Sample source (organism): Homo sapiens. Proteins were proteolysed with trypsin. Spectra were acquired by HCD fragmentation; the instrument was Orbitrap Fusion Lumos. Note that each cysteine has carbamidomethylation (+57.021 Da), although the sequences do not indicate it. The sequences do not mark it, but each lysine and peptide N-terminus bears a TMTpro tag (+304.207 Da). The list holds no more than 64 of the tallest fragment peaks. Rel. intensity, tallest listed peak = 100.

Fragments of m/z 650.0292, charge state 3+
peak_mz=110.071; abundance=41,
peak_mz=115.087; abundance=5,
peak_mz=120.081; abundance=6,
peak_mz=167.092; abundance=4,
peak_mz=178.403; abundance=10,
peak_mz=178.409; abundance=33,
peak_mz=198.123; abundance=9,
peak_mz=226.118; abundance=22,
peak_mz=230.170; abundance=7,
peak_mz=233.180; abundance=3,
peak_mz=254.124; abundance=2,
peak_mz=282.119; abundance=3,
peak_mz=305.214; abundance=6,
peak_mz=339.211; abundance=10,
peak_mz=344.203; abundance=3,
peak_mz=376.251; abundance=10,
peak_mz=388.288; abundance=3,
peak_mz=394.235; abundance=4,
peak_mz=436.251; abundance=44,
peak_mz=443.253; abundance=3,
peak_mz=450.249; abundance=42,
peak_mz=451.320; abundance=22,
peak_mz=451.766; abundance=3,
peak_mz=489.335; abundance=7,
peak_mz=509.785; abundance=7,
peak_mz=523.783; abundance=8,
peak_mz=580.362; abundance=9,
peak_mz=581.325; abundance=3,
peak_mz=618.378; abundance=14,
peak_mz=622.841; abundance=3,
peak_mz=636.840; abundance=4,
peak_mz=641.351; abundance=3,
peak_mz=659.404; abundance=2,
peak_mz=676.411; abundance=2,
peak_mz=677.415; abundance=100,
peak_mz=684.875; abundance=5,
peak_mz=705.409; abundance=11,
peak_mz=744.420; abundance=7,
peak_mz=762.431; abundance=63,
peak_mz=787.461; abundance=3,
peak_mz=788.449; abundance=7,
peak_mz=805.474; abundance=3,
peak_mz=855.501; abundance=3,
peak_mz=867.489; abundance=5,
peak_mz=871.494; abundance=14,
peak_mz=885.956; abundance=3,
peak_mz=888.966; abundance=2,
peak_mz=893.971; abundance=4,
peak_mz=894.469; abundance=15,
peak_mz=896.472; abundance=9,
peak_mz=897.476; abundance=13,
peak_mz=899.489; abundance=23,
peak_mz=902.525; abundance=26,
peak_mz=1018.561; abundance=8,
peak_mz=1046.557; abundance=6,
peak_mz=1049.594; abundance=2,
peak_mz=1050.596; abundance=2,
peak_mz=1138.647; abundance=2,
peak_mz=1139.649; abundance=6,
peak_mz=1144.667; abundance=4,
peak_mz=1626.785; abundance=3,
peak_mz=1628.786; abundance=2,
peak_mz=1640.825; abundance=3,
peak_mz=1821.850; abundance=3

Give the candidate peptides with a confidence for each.
1. ALESGHFPQPEK (confidence 99%)

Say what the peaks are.
y1 at 451.320; y2 at 580.362; y3 at 677.415; y3^2+ at 339.211; y4 at 805.474; y5 at 902.525; y5^2+ at 451.766; y6 at 1049.594; b1 at 376.251; b2 at 489.335; b3 at 618.378; b4 at 705.409; b5 at 762.431; b6 at 899.489; b6^2+ at 450.249; b7 at 1046.557; b7^2+ at 523.783; y3-18 at 659.404; y4-18 at 787.461; y4-17 at 788.449; y4-18^2+ at 394.235; y5-17^2+ at 443.253; b5-18 at 744.420; a6 at 871.494; a7 at 1018.561; internal-PQ-28 at 198.123; internal-PQ at 226.118; internal-SGH at 282.119; imm(H) at 110.071; imm(F) at 120.081; cleaved tag at 305.214; y6 isotope at 1050.596

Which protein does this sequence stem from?
Separin (ESPL1, Q14674), residues 1681 to 1692.

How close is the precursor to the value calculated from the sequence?
The theoretical value, m/z 650.0310, yields a relative error of -2.7 ppm.

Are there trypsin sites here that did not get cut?
None.